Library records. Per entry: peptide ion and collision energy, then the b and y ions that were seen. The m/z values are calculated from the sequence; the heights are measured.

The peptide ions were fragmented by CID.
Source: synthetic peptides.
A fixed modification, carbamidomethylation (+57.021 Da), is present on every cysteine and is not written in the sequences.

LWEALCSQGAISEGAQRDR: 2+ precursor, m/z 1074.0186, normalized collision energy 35
300.171 1 b2
429.213 6 b3
446.247 2 y3
500.250 5 b4
574.306 1 y4
580.294 1 y11^2
613.334 4 b5
644.324 3 y12^2
645.343 1 y5
687.840 10 y13^2
702.364 22 y6
767.855 9 y14^2
773.365 6 b6
824.397 7 y15^2
831.407 4 y7
859.916 100 y16^2
860.397 100 b7
918.439 6 y8
924.437 11 y17^2
929.449 5 b17^2
988.456 4 b8
1017.477 7 y18^2
1031.523 10 y9
1045.477 5 b9
1102.560 2 y10
1116.514 6 b10
1159.581 3 y11
1229.598 4 b11
1287.640 2 y12
1316.630 2 b12
1374.672 3 y13
1445.673 3 b13
1502.694 1 b14
1534.703 2 y14
1573.732 1 b15
1647.787 1 y15
1701.790 5 b16
1857.891 5 b17
1972.918 45 b18

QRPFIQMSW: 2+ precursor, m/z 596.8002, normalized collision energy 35
205.097 43 y1
265.148 1 b4^2
285.167 36 b2
292.129 64 y2
382.220 2 b3
385.719 8 b6^2
423.170 29 y3
451.239 24 b7^2
494.755 100 b8^2
529.288 11 b4
551.228 50 y4
642.372 68 b5
664.312 8 y5
770.431 55 b6
901.471 71 b7
908.433 64 y7
988.503 62 b8
1064.535 1 y8

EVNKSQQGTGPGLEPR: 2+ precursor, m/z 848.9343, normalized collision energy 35
272.172 37 y2
343.161 3 b3
401.214 12 y3
436.217 7 b8^2
442.235 1 y9^2
471.256 5 b4
506.265 1 y10^2
514.298 4 y4
515.252 1 b10^2
558.288 5 b5
570.294 1 y11^2
571.320 4 y5
592.289 1 b12^2
613.810 1 y12^2
668.373 41 y6
677.857 27 y13^2
686.347 9 b6
713.352 1 b14^2
725.394 57 y7
734.879 57 y14^2
784.413 20 y15^2
814.405 11 b7
826.442 23 y8
871.427 3 b8
883.463 68 y9
972.474 7 b9
1011.522 42 y10
1029.496 7 b10
1126.549 1 b11
1139.580 35 y11
1183.570 1 b12
1226.612 100 y12
1296.654 12 b13
1354.707 5 y13
1425.697 43 b14
1468.750 2 y14
1522.750 2 b15
1567.819 1 y15

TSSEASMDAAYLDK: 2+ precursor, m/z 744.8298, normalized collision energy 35
262.140 9 y2
276.119 1 b3
375.224 26 y3
405.162 7 b4
463.718 1 y8^2
476.199 13 b5
507.234 1 y9^2
538.287 50 y4
542.753 1 y10^2
563.231 6 b6
607.274 1 y11^2
609.324 22 y5
650.790 30 y12^2
680.361 19 y6
694.271 15 b7
694.306 15 y13^2
795.388 51 y7
809.298 9 b8
880.335 6 b9
926.429 41 y8
951.372 16 b10
1013.461 100 y9
1084.498 57 y10
1114.436 15 b11
1213.541 9 y11
1227.520 10 b12
1300.573 21 y12
1342.547 8 b13
1387.605 1 y13

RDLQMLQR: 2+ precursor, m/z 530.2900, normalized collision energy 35
175.119 40 y1
257.143 1 b4^2
272.135 44 b2
303.178 5 y2
338.184 1 y5^2
379.205 3 b6^2
385.219 8 b3
416.262 12 y3
443.234 2 b7^2
452.239 1 y7^2
513.278 60 b4
547.302 19 y4
644.318 65 b5
675.361 19 y5
757.403 71 b6
788.445 91 y6
885.461 100 b7
903.472 56 y7

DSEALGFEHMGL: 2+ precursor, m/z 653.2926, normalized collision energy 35
189.123 1 y2
203.066 2 b2
320.164 3 y3
332.109 5 b3
367.171 2 y6^2
395.681 1 y7^2
403.146 17 b4
452.223 2 y8^2
457.223 13 y4
516.230 34 b5
552.263 9 y10^2
573.251 24 b6
586.265 26 y5
587.745 69 b11^2
595.779 30 y11^2
720.320 13 b7
733.334 19 y6
790.355 100 y7
849.362 9 b8
903.439 28 y8
974.476 12 y9
986.421 6 b9
1103.519 4 y10
1117.462 8 b10
1174.483 5 b11
1190.551 1 y11

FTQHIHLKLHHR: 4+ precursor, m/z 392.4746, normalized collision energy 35
156.593 7 y2^2
175.119 46 y1
188.112 1 y4^3
225.122 8 y3^2
249.123 56 b2
255.466 1 b6^3
257.624 1 b4^2
268.505 1 y6^3
281.664 12 y4^2
293.161 1 b7^3
312.178 22 y2
314.166 41 b5^2
314.191 41 y7^3
345.712 12 y5^2
351.886 59 y8^3
373.554 16 b9^3
377.182 30 b3
397.572 37 y9^3
402.254 28 y6^2
449.237 26 y3
464.926 73 b11^3
470.783 100 y7^2
503.285 5 b8^2
514.241 19 b4
527.325 35 y8^2
559.827 5 b9^2
562.321 20 y4
595.854 90 y9^2
627.325 5 b5
628.357 19 b10^2
690.416 5 y5
764.384 1 b6
803.500 2 y6
877.468 1 b7
940.559 1 y7
1118.647 1 b9

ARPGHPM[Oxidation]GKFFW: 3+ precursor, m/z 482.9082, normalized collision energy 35
163.103 1 b3^2
205.097 10 y1
228.146 3 b2
260.143 4 b5^2
308.669 1 b6^2
314.168 1 y4^2
325.198 1 b3
352.166 5 y2
382.187 3 b7^2
382.220 3 b4
410.698 2 b8^2
464.723 100 y7^2
474.745 7 b9^2
499.234 1 y3
519.279 58 b5
533.252 1 y8^2
548.279 6 b10^2
610.289 7 y10^2
616.331 1 b6
621.814 28 b11^2
627.329 1 y4
684.350 3 y5
688.340 1 y11^2
763.367 1 b7
831.386 1 y6
928.439 2 y7
948.483 1 b9

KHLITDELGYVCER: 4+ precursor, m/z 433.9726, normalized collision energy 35
127.087 1 b3^3
152.584 1 y2^2
164.781 1 b4^3
175.119 6 y1
190.126 1 b3^2
198.464 1 b5^3
232.600 15 y3^2
246.668 1 b4^2
282.134 25 y4^2
297.192 1 b5^2
304.162 10 y2
317.515 1 b8^3
336.522 4 b9^3
354.706 2 b6^2
363.666 10 y5^2
390.877 9 b10^3
392.176 7 y6^2
419.227 14 b7^2
423.899 17 b11^3
448.718 1 y7^2
464.192 100 y3
475.769 8 b8^2
492.329 1 b4
504.280 48 b9^2
513.240 1 y8^2
520.257 1 b13^3
535.596 5 y13^3
563.261 25 y4
570.753 1 y9^2
593.377 2 b5
621.277 3 y10^2
635.346 15 b11^2
677.819 1 y11^2
708.404 1 b6
715.361 1 b12^2
726.324 2 y5
734.361 1 y12^2
779.882 1 b13^2
783.345 2 y6
837.446 1 b7
896.429 1 y7
950.531 1 b8
1007.552 2 b9
1025.472 1 y8
1170.615 1 b10

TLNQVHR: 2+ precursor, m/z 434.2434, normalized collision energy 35
175.119 19 y1
215.139 21 b2
270.156 1 y4^2
312.178 33 y2
327.178 66 y5^2
329.182 5 b3
347.188 8 b6^2
383.720 19 y6^2
411.246 32 y3
457.241 5 b4
539.305 27 y4
556.309 5 b5
653.348 100 y5
693.368 18 b6
766.432 1 y6